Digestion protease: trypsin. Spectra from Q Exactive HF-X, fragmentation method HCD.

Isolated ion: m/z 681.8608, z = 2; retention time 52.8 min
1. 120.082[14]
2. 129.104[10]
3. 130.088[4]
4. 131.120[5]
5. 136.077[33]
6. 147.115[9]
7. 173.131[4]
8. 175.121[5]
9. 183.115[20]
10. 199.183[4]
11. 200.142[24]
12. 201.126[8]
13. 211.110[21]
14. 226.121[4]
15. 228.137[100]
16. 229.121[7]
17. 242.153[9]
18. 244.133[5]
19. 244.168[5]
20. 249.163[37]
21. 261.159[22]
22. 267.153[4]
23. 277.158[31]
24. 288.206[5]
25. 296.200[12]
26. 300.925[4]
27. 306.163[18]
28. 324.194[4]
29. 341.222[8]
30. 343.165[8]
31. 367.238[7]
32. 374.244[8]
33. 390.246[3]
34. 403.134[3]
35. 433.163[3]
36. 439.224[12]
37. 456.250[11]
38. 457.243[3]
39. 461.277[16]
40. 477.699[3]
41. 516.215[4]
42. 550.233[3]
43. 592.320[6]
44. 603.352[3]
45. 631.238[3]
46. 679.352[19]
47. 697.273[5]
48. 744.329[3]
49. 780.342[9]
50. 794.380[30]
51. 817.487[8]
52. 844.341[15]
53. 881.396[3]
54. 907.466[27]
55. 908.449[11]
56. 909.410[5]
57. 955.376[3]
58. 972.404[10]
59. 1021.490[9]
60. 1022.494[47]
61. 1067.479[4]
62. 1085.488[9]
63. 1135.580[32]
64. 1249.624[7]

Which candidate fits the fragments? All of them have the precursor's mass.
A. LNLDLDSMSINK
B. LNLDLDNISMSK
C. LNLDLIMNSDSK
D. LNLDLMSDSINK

Answer A: LNLDLDSMSINK.

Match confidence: 99%
Peak labels:
147.115: y1
261.159: y2
374.244: y3
461.277: y4
592.320: y5
679.352: y6
794.380: y7
907.466: y8
1022.494: y9
1135.580: y10
1249.624: y11
228.137: b2
341.222: b3
456.250: b4
129.104: y1-H2O
130.088: y1-NH3
244.133: y2-NH3
211.110: b2-NH3
324.194: b3-NH3
439.224: b4-NH3
200.142: a2
173.131: internal SI-CO
183.115: internal SI-H2O
201.126: internal SI
229.121: internal LD
343.165: internal NLD
Likely interfering peptide: YLLQFM[Oxidation]EDMR (2+), giving y1 175.121, b2 277.158, y2 306.163, b3 390.246, y4 550.233, y5 697.273, y6 844.341, y7 972.404, y8 1085.488